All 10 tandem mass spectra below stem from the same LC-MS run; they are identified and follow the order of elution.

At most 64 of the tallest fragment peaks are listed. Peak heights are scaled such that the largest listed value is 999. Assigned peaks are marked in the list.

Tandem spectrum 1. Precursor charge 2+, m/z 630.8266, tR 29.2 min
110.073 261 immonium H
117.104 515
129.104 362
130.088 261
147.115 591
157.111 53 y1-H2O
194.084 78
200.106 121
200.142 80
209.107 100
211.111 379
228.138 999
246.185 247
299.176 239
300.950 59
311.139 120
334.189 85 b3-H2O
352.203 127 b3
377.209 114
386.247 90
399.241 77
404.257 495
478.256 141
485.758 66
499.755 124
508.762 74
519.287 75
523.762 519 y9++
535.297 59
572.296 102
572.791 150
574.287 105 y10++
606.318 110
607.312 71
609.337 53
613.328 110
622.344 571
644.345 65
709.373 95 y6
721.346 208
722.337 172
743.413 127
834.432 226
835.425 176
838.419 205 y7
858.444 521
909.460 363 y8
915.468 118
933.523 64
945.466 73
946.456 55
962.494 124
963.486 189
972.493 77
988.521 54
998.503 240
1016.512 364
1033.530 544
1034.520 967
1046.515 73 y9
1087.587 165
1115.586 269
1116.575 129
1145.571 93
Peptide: LTHAENYGSIR, probability 90%
Another precursor seems to contribute: VQAQLDQTTEK/2 at m/z 630.83, with y1 147.12, b2 228.14, b3 299.18, y3 377.21, y4 478.26, y5 606.32, y6 721.35, y7 834.43, y8 962.49, y9 1033.53

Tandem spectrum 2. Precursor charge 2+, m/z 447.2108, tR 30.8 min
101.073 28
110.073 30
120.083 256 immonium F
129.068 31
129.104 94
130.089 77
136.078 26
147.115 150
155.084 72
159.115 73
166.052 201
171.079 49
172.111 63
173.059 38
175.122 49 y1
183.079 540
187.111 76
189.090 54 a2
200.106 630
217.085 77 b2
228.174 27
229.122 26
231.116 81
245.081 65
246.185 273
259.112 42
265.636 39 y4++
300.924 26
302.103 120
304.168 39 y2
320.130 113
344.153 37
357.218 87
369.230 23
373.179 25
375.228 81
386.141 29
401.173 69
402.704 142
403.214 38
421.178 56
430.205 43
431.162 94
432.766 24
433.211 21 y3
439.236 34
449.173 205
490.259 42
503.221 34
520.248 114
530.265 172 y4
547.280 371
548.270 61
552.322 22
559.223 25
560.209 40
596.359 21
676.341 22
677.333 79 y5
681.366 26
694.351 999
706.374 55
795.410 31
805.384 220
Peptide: TDFPEER, probability 90%

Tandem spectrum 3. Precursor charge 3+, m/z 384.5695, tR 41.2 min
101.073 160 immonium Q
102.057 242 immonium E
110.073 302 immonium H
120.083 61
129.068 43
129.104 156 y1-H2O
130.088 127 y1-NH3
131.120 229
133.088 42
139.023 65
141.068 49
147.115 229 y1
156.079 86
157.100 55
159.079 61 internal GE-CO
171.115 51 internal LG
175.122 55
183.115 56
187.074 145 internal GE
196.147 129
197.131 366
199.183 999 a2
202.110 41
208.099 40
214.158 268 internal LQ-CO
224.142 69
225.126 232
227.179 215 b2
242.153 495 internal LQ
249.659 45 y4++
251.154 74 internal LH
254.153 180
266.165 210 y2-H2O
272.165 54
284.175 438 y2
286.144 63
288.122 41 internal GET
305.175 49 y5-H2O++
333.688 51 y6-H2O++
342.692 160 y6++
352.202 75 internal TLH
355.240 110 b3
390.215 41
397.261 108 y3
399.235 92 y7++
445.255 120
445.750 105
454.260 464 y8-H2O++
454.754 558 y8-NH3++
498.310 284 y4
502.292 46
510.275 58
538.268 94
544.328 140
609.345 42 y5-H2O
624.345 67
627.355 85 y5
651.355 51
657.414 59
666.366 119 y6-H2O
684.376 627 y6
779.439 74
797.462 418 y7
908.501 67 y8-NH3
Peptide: LLQLGETLHK, probability 99%

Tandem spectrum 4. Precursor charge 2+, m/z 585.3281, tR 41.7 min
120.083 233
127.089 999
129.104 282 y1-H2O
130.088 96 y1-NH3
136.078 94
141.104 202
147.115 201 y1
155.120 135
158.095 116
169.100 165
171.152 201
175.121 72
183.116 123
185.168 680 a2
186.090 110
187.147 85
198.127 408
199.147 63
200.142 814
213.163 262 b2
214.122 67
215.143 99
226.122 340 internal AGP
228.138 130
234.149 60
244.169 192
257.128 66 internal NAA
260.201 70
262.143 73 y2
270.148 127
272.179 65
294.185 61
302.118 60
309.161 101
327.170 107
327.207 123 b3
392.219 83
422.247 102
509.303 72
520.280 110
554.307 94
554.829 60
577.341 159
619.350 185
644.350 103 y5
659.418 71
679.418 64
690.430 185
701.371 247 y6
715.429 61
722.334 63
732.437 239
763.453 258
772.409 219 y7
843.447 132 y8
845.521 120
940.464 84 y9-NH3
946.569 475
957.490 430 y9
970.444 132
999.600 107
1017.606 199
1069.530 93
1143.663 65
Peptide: IVNAAGPWVDK, probability 99%

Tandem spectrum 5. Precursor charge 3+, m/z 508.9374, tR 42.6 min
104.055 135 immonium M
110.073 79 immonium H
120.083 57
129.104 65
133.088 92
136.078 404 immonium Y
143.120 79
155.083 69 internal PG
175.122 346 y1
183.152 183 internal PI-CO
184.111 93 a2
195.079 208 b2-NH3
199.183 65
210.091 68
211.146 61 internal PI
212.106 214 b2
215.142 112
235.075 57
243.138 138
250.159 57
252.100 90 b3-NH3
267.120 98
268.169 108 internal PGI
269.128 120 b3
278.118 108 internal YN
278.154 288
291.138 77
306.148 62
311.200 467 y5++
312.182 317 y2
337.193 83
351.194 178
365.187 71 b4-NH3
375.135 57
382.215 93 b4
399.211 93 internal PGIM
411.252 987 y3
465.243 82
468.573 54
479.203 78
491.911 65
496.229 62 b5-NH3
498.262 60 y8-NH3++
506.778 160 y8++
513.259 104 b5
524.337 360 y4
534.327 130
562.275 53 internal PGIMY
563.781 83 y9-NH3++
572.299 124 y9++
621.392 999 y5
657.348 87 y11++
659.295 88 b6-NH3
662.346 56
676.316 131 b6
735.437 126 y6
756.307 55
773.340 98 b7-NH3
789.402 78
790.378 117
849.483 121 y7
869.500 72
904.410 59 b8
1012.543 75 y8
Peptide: NPGIMYNNPIVHR, probability 99%

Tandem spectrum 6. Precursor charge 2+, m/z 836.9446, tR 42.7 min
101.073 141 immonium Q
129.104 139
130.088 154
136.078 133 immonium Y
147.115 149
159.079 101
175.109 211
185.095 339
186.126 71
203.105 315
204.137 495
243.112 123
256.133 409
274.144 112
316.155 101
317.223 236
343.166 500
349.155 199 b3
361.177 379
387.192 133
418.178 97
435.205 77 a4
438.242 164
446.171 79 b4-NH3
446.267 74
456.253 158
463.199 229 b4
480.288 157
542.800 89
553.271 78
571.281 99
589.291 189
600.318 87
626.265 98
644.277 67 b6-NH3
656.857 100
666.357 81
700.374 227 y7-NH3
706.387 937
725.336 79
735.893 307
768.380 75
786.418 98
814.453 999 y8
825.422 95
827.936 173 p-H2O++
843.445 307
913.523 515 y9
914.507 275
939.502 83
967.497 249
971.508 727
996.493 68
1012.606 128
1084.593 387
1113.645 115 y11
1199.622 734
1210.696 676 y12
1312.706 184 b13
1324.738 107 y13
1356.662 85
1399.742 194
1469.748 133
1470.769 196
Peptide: YGQNPTVVPIAATGER, probability 90%

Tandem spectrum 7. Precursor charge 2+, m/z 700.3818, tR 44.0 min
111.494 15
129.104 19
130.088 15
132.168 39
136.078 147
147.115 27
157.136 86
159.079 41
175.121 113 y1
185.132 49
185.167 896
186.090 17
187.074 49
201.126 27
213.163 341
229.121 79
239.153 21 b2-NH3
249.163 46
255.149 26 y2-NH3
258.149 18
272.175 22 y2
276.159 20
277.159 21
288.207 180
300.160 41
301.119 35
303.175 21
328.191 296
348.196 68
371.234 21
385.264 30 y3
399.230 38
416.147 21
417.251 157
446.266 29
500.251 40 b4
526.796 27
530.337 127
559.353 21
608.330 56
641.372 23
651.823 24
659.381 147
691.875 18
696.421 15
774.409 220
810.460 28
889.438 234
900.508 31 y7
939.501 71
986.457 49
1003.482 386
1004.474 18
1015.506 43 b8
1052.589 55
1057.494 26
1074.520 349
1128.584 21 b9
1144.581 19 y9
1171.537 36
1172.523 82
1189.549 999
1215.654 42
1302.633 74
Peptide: VREDIIC(+57.02)ELPR, probability 90%
Another precursor seems to contribute: VLDANDDEIELR/2 at m/z 701.36, with b2 213.16, y2 288.21, b3 328.19, b4 399.23, y3 417.25, y4 530.34, y5 659.38, y6 774.41, y7 889.44, y8 1003.48, y9 1074.52, y10 1189.55, y11 1302.63

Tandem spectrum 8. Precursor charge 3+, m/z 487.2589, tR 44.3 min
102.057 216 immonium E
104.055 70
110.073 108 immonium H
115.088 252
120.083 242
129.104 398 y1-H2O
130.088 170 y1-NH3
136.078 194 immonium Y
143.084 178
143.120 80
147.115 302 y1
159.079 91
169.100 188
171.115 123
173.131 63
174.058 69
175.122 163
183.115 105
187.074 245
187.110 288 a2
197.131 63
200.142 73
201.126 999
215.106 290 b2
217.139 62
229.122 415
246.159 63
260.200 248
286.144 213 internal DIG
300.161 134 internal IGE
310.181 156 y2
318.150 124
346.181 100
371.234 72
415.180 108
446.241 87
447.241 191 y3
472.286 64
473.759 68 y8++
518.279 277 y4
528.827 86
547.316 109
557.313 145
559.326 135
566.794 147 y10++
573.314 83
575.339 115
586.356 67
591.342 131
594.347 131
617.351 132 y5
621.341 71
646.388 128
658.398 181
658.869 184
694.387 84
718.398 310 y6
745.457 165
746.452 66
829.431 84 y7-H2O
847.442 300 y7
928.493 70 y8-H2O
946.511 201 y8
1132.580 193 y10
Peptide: VDIGEVETVAHYK, probability 99%

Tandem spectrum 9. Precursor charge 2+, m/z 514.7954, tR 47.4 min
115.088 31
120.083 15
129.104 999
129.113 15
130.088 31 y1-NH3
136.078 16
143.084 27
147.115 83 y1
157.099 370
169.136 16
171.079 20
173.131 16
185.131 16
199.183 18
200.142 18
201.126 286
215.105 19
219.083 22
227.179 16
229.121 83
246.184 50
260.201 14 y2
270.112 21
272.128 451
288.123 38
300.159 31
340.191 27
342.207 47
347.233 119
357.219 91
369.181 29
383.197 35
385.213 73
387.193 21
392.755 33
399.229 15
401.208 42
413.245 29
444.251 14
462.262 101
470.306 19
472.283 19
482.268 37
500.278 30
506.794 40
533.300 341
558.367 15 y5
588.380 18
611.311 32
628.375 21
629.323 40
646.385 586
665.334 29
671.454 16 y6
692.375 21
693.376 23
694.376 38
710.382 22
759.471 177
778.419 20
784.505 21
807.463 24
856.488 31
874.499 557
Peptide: NNELNALLK, probability 90%

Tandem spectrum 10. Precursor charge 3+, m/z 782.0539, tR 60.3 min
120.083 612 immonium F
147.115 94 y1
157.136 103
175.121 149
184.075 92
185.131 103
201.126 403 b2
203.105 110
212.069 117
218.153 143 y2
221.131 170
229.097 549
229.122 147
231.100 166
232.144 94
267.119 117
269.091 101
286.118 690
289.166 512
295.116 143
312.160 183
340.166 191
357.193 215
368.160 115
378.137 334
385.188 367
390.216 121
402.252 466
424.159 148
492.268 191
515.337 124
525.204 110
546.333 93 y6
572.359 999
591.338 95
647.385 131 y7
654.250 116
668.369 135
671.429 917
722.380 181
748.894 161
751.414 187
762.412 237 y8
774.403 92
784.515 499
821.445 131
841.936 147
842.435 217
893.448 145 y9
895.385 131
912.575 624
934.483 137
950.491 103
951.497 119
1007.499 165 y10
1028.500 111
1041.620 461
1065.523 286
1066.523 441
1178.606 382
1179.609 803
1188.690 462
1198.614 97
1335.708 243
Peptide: LSNDGFSVAIADFNMDTASAVAK, probability 90%
Another precursor seems to contribute: NNGVIDEVMVSVMR/2 at m/z 781.90, with y1 175.12, b2 229.10, b3 286.12, b4 385.19, y4 492.27, y5 591.34, y6 722.38, y7 821.45, y8 950.49, y9 1065.52, y10 1178.61

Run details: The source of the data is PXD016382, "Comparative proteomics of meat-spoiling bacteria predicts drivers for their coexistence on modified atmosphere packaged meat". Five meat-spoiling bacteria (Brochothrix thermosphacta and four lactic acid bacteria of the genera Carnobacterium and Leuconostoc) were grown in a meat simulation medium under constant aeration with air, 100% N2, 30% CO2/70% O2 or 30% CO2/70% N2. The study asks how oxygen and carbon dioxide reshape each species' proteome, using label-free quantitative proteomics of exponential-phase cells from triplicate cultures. The peptides result from digestion with trypsin. Fragmentation by HCD; spectra measured on Q Exactive HF-X.